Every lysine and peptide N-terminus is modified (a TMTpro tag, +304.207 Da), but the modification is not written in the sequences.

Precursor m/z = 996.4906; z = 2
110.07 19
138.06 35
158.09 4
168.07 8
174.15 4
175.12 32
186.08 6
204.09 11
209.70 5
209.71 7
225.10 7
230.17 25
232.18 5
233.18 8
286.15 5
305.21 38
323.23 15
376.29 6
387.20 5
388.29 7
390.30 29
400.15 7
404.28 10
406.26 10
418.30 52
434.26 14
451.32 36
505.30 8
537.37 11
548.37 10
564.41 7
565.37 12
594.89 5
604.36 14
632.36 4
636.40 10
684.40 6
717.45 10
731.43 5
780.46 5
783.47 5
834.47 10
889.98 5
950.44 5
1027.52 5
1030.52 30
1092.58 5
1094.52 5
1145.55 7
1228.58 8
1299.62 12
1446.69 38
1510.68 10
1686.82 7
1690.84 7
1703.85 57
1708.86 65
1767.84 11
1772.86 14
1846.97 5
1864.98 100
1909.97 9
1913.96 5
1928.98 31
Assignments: 175.12 is y(1)+ +R, 1094.52 is y(9)+, 418.30 is b(1)+ +I, 565.37 is b(2)+ +F, 636.40 is b(3)+ +A, 1027.52 is b(6)+ +M[+15.9949]DE, 158.09 is y(1)-NH3+, 286.15 is y(2)-H2O+, 387.20 is y(3)-CH4SO+, 1030.52 is y(9)-CH4SO+, 1145.55 is y(10)-CH4SO+, 1510.68 is y(13)-CH4SO+, 834.47 is b(5)-CH4SO+, 390.30 is a(1)+, 537.37 is a(2)+, 305.21 is tag ion
Candidate: IFAM[+15.9949]DENLSSIM[+15.9949]ER
Probability: 90%
Modified residues: oxidation on M4 and oxidation on M12
Elemental formula: C78[13C]7H139N19[15N]2O29S2
Monoisotopic mass: 1990.9665 Da
Precursor error: +0.1 ppm
Explained intensity: 27%
Backbone bonds with an ion: 6 of 13
Protein match: Ubiquitin carboxyl-terminal hydrolase 15 (USP15, Q9Y4E8)
Protein's organism: Homo sapiens
Neutral mass: 1990.967 Da

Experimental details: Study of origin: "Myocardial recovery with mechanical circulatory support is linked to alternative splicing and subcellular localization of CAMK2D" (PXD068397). Taxonomy: Homo sapiens. Digestion enzyme: trypsin. The experiment used Q Exactive HF-X as its mass spectrometer. The peak lists were processed by MaxQuant, which moves fragments of known charge to their 1+ m/z.